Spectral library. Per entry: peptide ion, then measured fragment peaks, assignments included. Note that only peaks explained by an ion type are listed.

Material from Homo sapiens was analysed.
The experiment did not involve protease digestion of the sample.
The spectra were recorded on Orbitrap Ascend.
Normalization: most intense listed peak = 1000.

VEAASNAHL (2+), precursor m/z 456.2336
110.071(312) imm H
132.102(260) y1
201.123(622) a2
229.119(346) b2
269.161(244) y2
300.156(107) b3
541.280(249) y5
612.315(193) y6
683.348(1000) y7
794.384(110) y8-18
812.393(219) y8
Certainty: 99%

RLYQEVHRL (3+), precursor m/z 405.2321
110.071(105) imm H
112.087(23) imm R-17
132.102(45) y1
136.076(307) imm Y
242.198(85) a2
262.669(104) y4^2
270.193(235) b2
288.203(102) y2
294.167(56) int HR
318.184(47) y5-18^2
382.706(23) y6-17^2
399.228(33) parent-18^3
408.236(37) y3-17
425.262(1000) y3
433.256(439) b3
524.330(382) y4
533.321(62) a4
544.289(40) b4-17
561.315(357) b4
635.364(77) y5-18
653.373(233) y5
662.361(234) a5
673.330(154) b5-17
690.358(447) b5
764.406(71) y6-17
781.435(28) y6
1213.683(239) parent
Certainty: 99%